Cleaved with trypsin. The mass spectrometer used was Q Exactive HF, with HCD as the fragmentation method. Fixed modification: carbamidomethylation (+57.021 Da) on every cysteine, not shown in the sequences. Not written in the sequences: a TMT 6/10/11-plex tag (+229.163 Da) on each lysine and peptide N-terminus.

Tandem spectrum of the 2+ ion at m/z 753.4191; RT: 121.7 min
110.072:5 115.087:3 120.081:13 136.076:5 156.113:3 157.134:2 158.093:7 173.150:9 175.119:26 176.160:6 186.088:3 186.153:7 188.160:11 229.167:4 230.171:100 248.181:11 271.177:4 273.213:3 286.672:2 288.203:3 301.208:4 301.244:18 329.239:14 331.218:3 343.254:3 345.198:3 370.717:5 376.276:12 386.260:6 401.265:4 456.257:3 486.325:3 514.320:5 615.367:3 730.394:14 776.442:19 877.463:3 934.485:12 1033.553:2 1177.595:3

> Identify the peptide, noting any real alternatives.
VGQTDFGVNAIR
Estimated probability: 99%
Close rivals: n/a

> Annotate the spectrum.
175.119 y_1 | 288.203 y_2 | 776.442 y_7 | 1177.595 y_11 | 329.239 b_1 | 386.260 b_2 | 514.320 b_3 | 615.367 b_4 | 730.394 b_5 | 877.463 b_6 | 934.485 b_7 | 1033.553 b_8 | 158.093 y_1-NH3 | 271.177 y_2-NH3 | 456.257 y_4-NH3 | 301.244 a_1 | 486.325 a_3 | 186.088 internal GQ | 120.081 immonium F | 230.171 cleaved tag